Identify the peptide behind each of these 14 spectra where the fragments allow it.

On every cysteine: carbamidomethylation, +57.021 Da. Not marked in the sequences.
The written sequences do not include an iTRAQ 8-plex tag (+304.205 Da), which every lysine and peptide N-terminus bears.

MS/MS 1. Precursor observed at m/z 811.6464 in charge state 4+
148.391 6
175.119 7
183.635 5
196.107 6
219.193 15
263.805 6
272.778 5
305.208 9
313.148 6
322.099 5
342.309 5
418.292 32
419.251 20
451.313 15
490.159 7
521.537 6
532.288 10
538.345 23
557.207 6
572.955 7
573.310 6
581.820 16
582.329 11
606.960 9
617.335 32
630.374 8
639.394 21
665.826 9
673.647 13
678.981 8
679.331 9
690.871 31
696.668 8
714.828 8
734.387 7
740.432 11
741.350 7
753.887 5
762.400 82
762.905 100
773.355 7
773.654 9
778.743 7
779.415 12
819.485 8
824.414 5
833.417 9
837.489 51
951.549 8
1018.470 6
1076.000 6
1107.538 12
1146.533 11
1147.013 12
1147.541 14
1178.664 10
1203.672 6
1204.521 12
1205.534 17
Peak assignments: 451.313 y1, 538.345 y2, 639.394 y3, 740.432 y4, 837.489 y5, 419.251 y5^2, 951.549 y6, 532.288 b7^2, 581.820 b8^2, 617.335 b9^2, 690.871 b10^2, 734.387 b11^2, 1018.470 b16^2, 1076.000 b17^2, 1147.013 b19^2, 819.485 y5-H2O, 573.310 b8-NH3^2, 833.417 b13-H3PO4^2, 313.148 int. NPT
Call: ASREDLSVAFSS[+79.9663]ENGTDAANPTTSK
Confidence in the match: 0.80
Other candidates: ASREDLSVAFS[+79.9663]SENGTDAANPTTSK [0.10]; ASREDLSVAFSSENGT[+79.9663]DAANPTTSK [0.10]

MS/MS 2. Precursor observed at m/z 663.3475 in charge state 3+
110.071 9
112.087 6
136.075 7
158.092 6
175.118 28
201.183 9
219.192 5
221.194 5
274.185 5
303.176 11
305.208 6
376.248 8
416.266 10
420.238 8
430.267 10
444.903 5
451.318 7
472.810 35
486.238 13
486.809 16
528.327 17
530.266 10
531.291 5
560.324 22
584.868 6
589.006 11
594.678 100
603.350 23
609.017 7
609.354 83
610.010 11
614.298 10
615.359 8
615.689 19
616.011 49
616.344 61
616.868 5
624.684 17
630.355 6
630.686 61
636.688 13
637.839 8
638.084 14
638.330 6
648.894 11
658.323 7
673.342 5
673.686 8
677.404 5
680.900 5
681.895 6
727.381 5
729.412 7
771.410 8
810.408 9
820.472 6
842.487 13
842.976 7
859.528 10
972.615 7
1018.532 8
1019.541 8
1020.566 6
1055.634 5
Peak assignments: 175.118 y1, 303.176 y2, 420.238 b1, 859.528 b5, 430.267 b5^2, 972.615 b6, 486.809 b6^2, 560.324 b7^2, 616.868 b8^2, 680.900 b9^2, 158.092 y1-NH3, 530.266 y5-H3PO4, 658.323 y6-H3PO4, 771.410 y7-H3PO4, 729.412 b4-NH3, 630.686 prec-H3PO4^3, 112.087 imm. R-NH3
Call: DRLGLIM[+15.9949]LQGTS[+79.9663]QR
Confidence in the match: 0.75
Other candidates: DRLGLIM[+15.9949]LQGT[+79.9663]SQR [0.20]

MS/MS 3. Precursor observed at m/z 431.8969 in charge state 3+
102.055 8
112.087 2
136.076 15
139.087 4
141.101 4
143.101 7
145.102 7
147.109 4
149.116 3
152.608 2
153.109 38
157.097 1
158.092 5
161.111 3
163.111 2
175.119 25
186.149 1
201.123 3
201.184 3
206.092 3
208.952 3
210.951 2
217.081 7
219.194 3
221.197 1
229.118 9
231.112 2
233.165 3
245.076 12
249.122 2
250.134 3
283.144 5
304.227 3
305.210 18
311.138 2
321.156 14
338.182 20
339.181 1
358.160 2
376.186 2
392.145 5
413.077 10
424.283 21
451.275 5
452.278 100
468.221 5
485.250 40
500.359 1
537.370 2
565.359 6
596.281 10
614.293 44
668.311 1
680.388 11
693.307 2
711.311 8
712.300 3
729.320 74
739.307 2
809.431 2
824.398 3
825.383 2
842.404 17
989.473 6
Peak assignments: 175.119 y1, 338.182 y2, 485.250 y3, 614.293 y4, 729.320 y5, 842.404 y6, 452.278 b1, 565.359 b2, 680.388 b3, 809.431 b4, 158.092 y1-NH3, 321.156 y2-NH3, 468.221 y3-NH3, 596.281 y4-H2O, 711.311 y5-H2O, 712.300 y5-NH3, 824.398 y6-H2O, 825.383 y6-NH3, 424.283 a1, 537.370 a2, 201.123 int. LD-CO, 217.081 int. DE-CO, 229.118 int. LD, 245.076 int. DE, 283.144 int. FY-CO, 311.138 int. FY, 358.160 int. LDE, 392.145 int. DEF, 102.055 imm. E, 112.087 imm. R-NH3, 136.076 imm. Y, 305.210 whole tag
Call: FLDEFYR
Confidence in the match: 0.99

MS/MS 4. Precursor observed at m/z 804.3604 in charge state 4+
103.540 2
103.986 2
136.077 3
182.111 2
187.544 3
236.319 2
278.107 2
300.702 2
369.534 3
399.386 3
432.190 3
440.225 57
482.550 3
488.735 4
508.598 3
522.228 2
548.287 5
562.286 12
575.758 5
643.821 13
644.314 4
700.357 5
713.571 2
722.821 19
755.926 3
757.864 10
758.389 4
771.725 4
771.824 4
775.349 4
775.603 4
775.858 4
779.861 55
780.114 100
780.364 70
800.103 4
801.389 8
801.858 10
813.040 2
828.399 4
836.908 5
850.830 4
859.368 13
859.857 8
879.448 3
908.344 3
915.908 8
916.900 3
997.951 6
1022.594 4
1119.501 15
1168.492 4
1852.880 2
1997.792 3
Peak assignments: 575.758 y11^2, 771.824 y14^2, 908.344 y17^2, 1168.492 y21^2, 879.448 b5, 440.225 b5^2, 562.286 b7^2, 643.821 b8^2, 700.357 b9^2, 757.864 b10^2, 801.389 b11^2, 836.908 b12^2, 722.821 y14-H3PO4^2, 801.858 y16-H3PO4^2, 859.368 y17-H3PO4^2, 915.908 y18-H3PO4^2, 1119.501 y21-H3PO4^2, 828.399 b12-NH3^2, 779.861 prec-H3PO4^4, 800.103 prec-NH3^4, 136.077 imm. Y, 780.114 prec-H3PO4^4 iso1, 780.364 prec-H3PO4^4 iso2
Call: SRESDPFYLDSAPQS[+79.9663]GTEGERDSSGR
Confidence in the match: 0.70
Other candidates: SRESDPFYLDSAPQSGTEGERDSS[+79.9663]GR [0.10]; SRESDPFYLDSAPQSGTEGERDS[+79.9663]SGR [0.10]

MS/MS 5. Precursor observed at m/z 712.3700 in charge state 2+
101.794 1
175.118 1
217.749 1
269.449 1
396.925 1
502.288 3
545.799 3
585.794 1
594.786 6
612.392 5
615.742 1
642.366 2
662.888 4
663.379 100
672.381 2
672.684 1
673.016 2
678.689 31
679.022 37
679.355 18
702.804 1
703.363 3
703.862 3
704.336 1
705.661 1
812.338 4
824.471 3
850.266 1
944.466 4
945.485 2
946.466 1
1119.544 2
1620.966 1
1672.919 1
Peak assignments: 175.118 y1, 612.392 y5, 824.471 y7, 812.338 b5, 502.288 b3-H3PO4, 663.379 prec-H3PO4^2, 703.363 prec-H2O^2, 703.862 prec-NH3^2
Call: GGT[+79.9663]PDAPLRR
Confidence in the match: 0.90

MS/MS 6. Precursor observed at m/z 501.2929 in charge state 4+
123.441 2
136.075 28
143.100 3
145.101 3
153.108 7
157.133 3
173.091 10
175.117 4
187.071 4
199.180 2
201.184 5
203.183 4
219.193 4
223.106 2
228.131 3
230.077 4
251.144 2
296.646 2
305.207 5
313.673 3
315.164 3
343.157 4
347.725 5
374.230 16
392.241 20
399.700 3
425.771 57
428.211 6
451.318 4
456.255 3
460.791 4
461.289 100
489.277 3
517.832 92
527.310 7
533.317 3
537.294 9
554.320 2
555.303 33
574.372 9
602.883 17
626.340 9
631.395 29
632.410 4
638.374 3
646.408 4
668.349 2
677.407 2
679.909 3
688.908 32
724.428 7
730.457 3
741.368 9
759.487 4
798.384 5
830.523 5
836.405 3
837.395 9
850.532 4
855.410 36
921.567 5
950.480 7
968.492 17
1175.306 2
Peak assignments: 175.117 y1, 347.725 y3^2, 850.532 y5, 425.771 y5^2, 921.567 y6, 461.289 y6^2, 517.832 y7^2, 574.372 y8^2, 602.883 y9^2, 631.395 y10^2, 688.908 y11^2, 724.428 y12^2, 392.241 b1, 555.303 b2, 626.340 b3, 741.368 b4, 798.384 b5, 855.410 b6, 968.492 b7, 679.909 y11-H2O^2, 537.294 b2-H2O, 837.395 b6-H2O, 950.480 b7-H2O, 527.310 a2, 187.071 int. AD, 228.131 int. GGL, 230.077 int. DGG, 315.164 int. AGVS, 343.157 int. DGGL, 136.075 imm. Y
Call: SYADGGLLAGVSKR
Confidence in the match: 0.99

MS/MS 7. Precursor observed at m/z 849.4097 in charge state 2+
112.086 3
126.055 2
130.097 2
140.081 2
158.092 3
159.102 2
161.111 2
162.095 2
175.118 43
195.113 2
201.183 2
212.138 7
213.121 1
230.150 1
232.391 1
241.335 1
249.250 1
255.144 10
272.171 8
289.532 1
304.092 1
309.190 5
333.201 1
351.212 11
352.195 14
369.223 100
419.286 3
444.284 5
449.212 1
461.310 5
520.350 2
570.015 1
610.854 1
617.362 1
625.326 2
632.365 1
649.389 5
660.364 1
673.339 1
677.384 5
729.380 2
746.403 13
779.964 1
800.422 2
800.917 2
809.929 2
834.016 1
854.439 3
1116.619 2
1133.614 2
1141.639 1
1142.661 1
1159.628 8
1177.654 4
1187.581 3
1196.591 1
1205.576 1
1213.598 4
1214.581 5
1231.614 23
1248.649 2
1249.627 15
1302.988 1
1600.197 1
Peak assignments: 175.118 y1, 272.171 y2, 369.223 y3, 854.439 y8, 461.310 b1, 677.384 b3, 1214.581 b8, 158.092 y1-NH3, 255.144 y2-NH3, 351.212 y3-H2O, 352.195 y3-NH3, 660.364 b3-NH3, 746.403 b4-H3PO4, 1231.614 b9-H3PO4, 520.350 a2, 649.389 a3, 800.422 prec-H3PO4^2, 195.113 int. PP, 112.086 imm. R-NH3, 800.917 prec-H3PO4^2 iso1
Call: RSES[+79.9663]PTATDPPR
Confidence in the match: 0.98

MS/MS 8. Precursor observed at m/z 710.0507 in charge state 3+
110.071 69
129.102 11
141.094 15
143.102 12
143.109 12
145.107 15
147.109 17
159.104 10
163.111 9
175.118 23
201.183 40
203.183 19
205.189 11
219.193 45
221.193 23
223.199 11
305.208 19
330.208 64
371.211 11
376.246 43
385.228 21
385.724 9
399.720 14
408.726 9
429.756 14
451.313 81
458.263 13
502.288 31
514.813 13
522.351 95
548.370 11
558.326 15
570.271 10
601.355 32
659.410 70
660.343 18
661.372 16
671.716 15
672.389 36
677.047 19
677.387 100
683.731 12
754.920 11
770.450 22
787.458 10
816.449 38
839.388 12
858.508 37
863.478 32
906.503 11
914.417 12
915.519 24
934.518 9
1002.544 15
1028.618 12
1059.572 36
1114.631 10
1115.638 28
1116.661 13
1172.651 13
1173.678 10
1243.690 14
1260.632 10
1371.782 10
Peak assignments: 451.313 y1, 522.351 y2, 659.410 y3, 330.208 y3^2, 787.458 y4, 858.508 y5, 429.756 y5^2, 1028.618 y7, 514.813 y7^2, 1115.638 y8, 558.326 y8^2, 376.246 b1, 914.417 b7, 770.450 y4-NH3, 385.724 y4-NH3^2, 502.288 b3-H3PO4, 601.355 b4-H3PO4, 672.389 b5-H3PO4, 839.388 b6-H2O, 816.449 b7-H3PO4, 915.519 b8-H3PO4, 1002.544 b9-H3PO4, 1059.572 b10-H3PO4, 1172.651 b11-H3PO4, 1243.690 b12-H3PO4, 754.920 b14-H3PO4^2, 677.387 prec-H3PO4^3, 110.071 imm. H, 305.208 whole tag
Call: AGS[+79.9663]VASGVSGLAQHAK
Confidence in the match: 0.99

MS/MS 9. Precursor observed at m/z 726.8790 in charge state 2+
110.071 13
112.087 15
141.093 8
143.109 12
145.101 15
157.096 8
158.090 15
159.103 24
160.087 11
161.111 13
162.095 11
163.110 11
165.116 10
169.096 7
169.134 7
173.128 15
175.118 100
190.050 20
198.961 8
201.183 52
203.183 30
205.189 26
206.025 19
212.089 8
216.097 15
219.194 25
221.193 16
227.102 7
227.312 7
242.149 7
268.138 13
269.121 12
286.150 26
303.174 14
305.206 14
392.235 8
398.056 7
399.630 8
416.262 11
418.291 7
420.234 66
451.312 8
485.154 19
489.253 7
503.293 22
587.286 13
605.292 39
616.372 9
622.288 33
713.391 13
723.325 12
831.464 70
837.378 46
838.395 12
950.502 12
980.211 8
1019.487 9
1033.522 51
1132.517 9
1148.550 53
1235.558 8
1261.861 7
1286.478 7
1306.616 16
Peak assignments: 175.118 y1, 303.174 y2, 416.262 y3, 503.293 y4, 616.372 y5, 831.464 y7, 1033.522 y9, 420.234 b1, 622.288 b3, 837.378 b5, 158.090 y1-NH3, 286.150 y2-NH3, 713.391 y6-NH3, 489.253 b2-H2O, 1019.487 b7-H2O, 392.235 a1, 216.097 int. TN, 242.149 int. LQ, 112.087 imm. R-NH3
Call: DSDTNISLQR
Confidence in the match: 0.99

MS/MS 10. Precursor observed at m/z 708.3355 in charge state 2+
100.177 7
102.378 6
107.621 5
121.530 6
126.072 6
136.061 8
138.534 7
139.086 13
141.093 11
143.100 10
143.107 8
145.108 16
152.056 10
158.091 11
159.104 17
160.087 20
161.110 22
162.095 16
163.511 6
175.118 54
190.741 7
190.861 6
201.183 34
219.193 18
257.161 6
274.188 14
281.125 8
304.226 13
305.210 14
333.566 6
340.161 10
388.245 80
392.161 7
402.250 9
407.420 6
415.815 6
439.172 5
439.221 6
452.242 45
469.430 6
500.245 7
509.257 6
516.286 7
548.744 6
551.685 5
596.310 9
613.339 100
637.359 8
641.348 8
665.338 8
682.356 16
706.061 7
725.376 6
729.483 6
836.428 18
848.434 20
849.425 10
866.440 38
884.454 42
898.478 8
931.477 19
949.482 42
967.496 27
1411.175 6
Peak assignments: 175.118 y1, 274.188 y2, 402.250 y3, 516.286 y4, 613.339 y5, 452.242 b1, 158.091 y1-NH3, 257.161 y2-NH3, 596.310 y5-NH3, 682.356 y6-H3PO4, 866.440 y8-H3PO4, 340.161 int. PNQ, 305.210 whole tag
Call: M[+15.9949]PSS[+79.9663]PNQVR
Confidence in the match: 0.95

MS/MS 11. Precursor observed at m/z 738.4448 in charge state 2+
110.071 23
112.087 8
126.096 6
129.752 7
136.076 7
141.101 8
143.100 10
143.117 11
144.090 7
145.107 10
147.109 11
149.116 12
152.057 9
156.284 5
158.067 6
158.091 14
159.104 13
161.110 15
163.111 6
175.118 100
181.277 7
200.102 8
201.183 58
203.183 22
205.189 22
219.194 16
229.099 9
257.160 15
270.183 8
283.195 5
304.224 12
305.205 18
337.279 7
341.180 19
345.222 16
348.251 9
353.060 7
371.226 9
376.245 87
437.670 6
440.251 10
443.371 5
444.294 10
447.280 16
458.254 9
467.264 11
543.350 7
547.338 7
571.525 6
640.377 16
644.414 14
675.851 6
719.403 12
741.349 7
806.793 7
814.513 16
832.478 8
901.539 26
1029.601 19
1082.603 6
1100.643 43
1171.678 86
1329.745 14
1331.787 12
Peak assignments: 175.118 y1, 345.222 y3, 444.294 y4, 644.414 y6, 814.513 y8, 901.539 y9, 1029.601 y10, 1100.643 y11, 376.245 b1, 447.280 b2, 719.403 b5, 832.478 b6, 158.091 y1-NH3, 257.160 y2-NH3, 348.251 a1, 371.226 int. GLTV, 112.087 imm. R-NH3
Call: AAQSGLTVVAVR
Confidence in the match: 0.99

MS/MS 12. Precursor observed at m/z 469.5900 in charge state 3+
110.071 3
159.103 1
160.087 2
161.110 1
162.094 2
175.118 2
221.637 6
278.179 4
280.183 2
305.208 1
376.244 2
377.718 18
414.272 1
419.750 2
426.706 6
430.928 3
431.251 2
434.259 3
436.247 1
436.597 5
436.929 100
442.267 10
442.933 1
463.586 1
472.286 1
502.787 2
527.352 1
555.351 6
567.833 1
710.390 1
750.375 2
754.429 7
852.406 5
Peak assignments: 175.118 y1, 852.406 y7, 426.706 y7^2, 442.267 b1, 221.637 b1^2, 555.351 b2, 278.179 b2^2, 754.429 y7-H3PO4, 377.718 y7-H3PO4^2, 434.259 y8-H3PO4^2, 567.833 b8-H3PO4^2, 414.272 a1, 527.352 a2, 436.929 prec-H3PO4^3, 463.586 prec-H2O^3, 110.071 imm. H, 305.208 whole tag
Call: HLPS[+79.9663]GSIRR
Confidence in the match: 0.50
Other candidates: HLPSGS[+79.9663]IRR [0.40]

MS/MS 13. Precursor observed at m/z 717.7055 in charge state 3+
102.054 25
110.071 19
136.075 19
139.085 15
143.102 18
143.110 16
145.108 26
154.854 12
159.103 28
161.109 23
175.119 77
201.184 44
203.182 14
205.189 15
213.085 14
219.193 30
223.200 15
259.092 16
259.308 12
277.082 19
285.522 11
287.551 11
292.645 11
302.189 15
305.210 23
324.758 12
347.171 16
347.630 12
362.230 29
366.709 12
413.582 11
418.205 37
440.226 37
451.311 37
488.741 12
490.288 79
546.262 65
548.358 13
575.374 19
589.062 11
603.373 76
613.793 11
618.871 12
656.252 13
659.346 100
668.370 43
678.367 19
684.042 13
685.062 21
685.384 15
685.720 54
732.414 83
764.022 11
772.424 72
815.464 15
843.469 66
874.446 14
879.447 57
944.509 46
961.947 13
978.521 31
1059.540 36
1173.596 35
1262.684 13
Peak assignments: 175.119 y1, 347.171 y3, 418.205 y4, 546.262 y5, 659.346 y6, 772.424 y7, 843.469 y8, 944.509 y9, 1059.540 y10, 1173.596 y11, 362.230 b1, 490.288 b2, 603.373 b3, 732.414 b4, 879.447 b5, 978.521 b6, 575.374 a3, 277.082 int. EM[+15.9949], 102.054 imm. E, 305.210 whole tag
Call: GQIEM[+15.9949]VNDTALIQAGDR
Confidence in the match: 0.99

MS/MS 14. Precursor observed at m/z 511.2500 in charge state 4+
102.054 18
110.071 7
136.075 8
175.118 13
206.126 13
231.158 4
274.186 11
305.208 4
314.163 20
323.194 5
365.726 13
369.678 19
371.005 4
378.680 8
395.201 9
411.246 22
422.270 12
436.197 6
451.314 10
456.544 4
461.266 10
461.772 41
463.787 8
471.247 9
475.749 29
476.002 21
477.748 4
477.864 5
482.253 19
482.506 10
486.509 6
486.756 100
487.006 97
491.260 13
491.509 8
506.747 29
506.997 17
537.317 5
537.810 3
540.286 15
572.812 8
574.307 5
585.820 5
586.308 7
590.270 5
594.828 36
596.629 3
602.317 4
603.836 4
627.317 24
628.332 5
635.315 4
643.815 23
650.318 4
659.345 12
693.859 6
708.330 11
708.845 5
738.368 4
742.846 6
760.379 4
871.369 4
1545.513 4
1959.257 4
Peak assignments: 175.118 y1, 274.186 y2, 411.246 y3, 206.126 y3^2, 540.286 y4, 627.317 y5, 314.163 y5^2, 378.680 y6^2, 436.197 y7^2, 231.158 b1^2, 586.308 b7^2, 643.815 b8^2, 708.330 b9^2, 590.270 b12^3, 369.678 y6-H2O^2, 365.726 b4-H3PO4^2, 422.270 b5-H3PO4^2, 537.317 b7-H3PO4^2, 594.828 b8-H3PO4^2, 659.345 b9-H3PO4^2, 742.846 b10-H2O^2, 486.756 prec-H3PO4^4, 506.747 prec-H2O^4, 506.997 prec-NH3^4, 102.054 imm. E, 110.071 imm. H, 487.006 prec-H3PO4^4 iso1
Call: RVTS[+79.9663]LTEDESEHVR
Confidence in the match: 0.75
Other candidates: RVT[+79.9663]SLTEDESEHVR [0.20]

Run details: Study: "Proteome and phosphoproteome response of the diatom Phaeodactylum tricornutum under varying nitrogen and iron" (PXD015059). The sample was obtained from Phaeodactylum tricornutum. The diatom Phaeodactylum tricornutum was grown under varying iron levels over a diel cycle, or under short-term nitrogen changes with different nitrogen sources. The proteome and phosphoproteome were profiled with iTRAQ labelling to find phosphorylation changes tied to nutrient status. Enzymatic digestion was performed using trypsin. Instrument of acquisition: LTQ Orbitrap Velos.